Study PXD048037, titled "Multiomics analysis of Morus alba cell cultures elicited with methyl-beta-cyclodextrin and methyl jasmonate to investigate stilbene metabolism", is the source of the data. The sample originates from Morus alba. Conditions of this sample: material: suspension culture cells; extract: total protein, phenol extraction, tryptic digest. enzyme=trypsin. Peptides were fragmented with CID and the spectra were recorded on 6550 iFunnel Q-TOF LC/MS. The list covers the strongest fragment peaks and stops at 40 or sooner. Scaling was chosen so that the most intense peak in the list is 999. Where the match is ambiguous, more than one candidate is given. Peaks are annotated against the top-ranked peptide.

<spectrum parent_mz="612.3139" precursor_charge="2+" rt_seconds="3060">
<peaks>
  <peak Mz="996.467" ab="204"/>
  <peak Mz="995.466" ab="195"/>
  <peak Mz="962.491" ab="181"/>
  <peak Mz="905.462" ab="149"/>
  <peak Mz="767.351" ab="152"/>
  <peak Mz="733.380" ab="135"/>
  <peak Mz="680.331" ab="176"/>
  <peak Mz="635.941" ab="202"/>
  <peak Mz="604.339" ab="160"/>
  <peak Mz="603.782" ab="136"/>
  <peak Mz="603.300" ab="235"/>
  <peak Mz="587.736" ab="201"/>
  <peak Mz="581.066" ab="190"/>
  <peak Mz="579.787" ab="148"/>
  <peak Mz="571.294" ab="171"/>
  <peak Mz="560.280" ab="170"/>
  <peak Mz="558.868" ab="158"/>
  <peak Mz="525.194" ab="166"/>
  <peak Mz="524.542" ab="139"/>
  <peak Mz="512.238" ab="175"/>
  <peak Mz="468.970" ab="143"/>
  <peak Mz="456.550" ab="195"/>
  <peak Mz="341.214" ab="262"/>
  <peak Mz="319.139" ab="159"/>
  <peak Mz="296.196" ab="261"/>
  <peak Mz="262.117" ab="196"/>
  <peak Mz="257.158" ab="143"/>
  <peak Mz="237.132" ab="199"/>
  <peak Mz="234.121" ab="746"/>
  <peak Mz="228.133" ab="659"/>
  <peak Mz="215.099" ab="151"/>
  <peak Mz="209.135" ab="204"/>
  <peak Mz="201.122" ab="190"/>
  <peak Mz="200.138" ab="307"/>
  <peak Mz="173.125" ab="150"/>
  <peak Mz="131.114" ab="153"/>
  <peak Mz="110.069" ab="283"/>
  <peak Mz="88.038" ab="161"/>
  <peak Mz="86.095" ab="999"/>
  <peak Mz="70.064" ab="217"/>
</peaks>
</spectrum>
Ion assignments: 604.339 -> y5, 733.380 -> y6 +E, 905.462 -> y8 +AT, 962.491 -> y9 +G, 262.117 -> b2 +NF, 319.139 -> b3 +G, 234.121 -> a2, 603.300 -> precursor-H2O++, 603.782 -> precursor-NH3++, 70.064 -> Imm-P
Likeliest peptide: NFGATEFVNPK (confidence 90%)
PTMs: none | Elemental formula: C56H82N14O17 | Precursor mass error: +12.3 ppm | Share of listed intensity explained: 25% | Protein: S-(hydroxymethyl)glutathione dehydrogenase (L484_015899, W9QX22)